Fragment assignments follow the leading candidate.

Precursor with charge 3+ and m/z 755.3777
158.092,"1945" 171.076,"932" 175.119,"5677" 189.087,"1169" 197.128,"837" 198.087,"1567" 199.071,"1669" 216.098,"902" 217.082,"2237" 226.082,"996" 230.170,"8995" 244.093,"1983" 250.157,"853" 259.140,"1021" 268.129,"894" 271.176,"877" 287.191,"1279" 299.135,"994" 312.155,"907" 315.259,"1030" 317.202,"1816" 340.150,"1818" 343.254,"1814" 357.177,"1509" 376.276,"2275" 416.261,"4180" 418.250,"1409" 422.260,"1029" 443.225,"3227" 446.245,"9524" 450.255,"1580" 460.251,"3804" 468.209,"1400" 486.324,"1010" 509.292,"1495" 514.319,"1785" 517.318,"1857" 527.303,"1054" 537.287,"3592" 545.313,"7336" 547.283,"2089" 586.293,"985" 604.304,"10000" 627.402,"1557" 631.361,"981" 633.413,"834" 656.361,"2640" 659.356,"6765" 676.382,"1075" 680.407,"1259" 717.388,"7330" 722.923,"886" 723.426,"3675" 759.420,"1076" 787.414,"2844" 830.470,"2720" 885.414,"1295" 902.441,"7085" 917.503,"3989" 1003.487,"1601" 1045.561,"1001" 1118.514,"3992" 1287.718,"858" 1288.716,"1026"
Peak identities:
* 175.12 = y1
* 460.25 = y4
* 547.28 = y5
* 604.30 = y6
* 717.39 = y7
* 830.47 = y8
* 917.50 = y9
* 1045.56 = y10
* 317.20 = b1
* 446.25 = b2
* 545.31 = b3
* 659.36 = b4
* 787.41 = b5
* 902.44 = b6
* 1003.49 = b7
* 1118.51 = b8
* 158.09 = y1-NH3
* 259.14 = y2-NH3
* 443.23 = y4-NH3
* 586.29 = y6-H2O
* 450.26 = y9-H2O++
* 527.30 = b3-H2O
* 885.41 = b6-NH3
* 418.25 = a2
* 517.32 = a3
* 631.36 = a4
* 759.42 = a5
* 171.08 = internal ST-H2O
* 189.09 = internal ST
* 198.09 = internal QS-H2O
* 199.07 = internal DT-H2O
* 216.10 = internal QS
* 217.08 = internal DT
* 244.09 = internal QD
* 230.17 = tag ion
ID: [TMT6plex]-SEVNQDTDTQSLIGSPSTR
Assignment confidence: near certain
Mods: a TMT 6/10/11-plex tag on the N-terminus
Calculated mass: 2263.1131 Da
Error: -0.8 ppm
Intensity explained: 72%
Bonds covered: 16 of 18
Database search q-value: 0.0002
Measured neutral mass: 2263.111 Da
Stretches of unproven order: P16-T18

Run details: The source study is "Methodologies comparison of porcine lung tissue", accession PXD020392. The sample was obtained from Sus scrofa domesticus. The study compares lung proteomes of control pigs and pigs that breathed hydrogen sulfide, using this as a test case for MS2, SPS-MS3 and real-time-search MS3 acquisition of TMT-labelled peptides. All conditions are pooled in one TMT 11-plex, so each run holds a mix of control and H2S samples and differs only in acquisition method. Sample conditions: material: lung tissue; tmt mix: control and hydrogen sulfide inhalation lung samples; fraction: fraction 4. Proteins were subjected to digestion with trypsin. Spectra from Orbitrap Fusion Lumos, fragmentation method HCD.